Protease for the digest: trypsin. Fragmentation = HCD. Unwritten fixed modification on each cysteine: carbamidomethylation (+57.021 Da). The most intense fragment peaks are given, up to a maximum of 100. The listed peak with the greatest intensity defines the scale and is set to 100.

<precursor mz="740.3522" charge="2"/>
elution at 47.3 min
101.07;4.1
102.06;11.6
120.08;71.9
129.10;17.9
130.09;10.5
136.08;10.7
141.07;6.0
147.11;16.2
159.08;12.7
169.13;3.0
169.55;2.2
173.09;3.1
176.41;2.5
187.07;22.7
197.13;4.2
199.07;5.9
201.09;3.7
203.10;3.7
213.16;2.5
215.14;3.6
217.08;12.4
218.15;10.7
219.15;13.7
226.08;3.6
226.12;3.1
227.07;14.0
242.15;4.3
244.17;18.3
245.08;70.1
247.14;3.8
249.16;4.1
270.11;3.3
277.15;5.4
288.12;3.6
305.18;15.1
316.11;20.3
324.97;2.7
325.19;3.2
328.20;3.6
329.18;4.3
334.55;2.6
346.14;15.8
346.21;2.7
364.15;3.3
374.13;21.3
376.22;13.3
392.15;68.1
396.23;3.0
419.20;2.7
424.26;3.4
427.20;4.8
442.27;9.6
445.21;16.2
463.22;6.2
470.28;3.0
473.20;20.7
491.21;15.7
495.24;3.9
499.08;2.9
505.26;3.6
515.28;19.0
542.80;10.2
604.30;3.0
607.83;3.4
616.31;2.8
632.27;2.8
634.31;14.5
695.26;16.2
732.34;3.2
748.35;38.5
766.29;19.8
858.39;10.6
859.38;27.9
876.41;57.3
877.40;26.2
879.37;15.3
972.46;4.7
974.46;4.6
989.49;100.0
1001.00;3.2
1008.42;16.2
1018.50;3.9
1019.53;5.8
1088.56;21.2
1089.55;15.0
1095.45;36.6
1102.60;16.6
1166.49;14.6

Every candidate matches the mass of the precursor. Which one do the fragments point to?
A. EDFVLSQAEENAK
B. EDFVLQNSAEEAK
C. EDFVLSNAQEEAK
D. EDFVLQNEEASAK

Option: D; peptide: EDFVLQNEEASAK.

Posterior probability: 99%
Fragment annotation:
- 147.11: y1
- 218.15: y2
- 305.18: y3
- 376.22: y4
- 505.26: y5
- 634.31: y6
- 748.35: y7
- 876.41: y8
- 989.49: y9
- 495.24: y9(2+)
- 1088.56: y10
- 245.08: b2
- 392.15: b3
- 491.21: b4
- 604.30: b5
- 129.10: y1-H2O
- 130.09: y1-NH3
- 858.39: y8-H2O
- 859.38: y8-NH3
- 972.46: y9-NH3
- 227.07: b2-H2O
- 374.13: b3-H2O
- 473.20: b4-H2O
- 102.06: a1
- 217.08: a2
- 364.15: a3
- 463.22: a4
- 141.07: int. AS-H2O
- 159.08: int. AS
- 173.09: int. EA-CO
- 201.09: int. EA
- 213.16: int. VL
- 219.15: int. FV-CO
- 242.15: int. LQ
- 247.14: int. FV
- 270.11: int. EAS-H2O
- 288.12: int. EAS
- 101.07: Q immonium
- 120.08: F immonium